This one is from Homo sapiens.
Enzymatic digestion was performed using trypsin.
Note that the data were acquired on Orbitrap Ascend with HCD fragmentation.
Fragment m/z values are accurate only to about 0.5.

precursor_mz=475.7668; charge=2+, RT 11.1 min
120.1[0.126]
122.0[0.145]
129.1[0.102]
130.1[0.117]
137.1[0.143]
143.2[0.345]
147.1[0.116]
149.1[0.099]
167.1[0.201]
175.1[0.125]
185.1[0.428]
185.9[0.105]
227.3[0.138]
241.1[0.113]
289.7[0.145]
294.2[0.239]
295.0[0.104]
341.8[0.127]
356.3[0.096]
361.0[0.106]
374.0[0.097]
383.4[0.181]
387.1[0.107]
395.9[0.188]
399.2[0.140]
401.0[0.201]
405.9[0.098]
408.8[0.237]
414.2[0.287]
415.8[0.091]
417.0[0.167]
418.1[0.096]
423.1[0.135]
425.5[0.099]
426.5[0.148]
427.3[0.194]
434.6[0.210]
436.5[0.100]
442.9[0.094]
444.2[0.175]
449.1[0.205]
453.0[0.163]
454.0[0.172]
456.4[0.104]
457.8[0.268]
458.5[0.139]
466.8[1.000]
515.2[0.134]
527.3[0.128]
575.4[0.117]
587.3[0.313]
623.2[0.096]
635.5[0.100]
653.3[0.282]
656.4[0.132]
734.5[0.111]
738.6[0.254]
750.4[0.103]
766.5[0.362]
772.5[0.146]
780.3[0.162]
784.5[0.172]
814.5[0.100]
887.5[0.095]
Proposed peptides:
1. R[+10.0083]QEQTLR[+10.0083] (near certain, 99%)
Mods: a heavy SILAC label on R1 and a heavy SILAC label on R7; Elemental formula: C25[13C]12H67N7[15N]8O13; Theoretical neutral mass: 949.5208 Da; Precursor mass error: -1.9 ppm; Matched intensity: 26%; Bond coverage: 6 of 6; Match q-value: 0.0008; Species: Homo sapiens; Stretches of unproven order: none
Fragment matches: 466.8 precursor-H2O++; 185.1 y1+; 766.5 b6+; 653.3 b5+; 167.1 y1-H2O+; 784.5 y6+; 399.2 y3+; 656.4 y5+; 527.3 y4+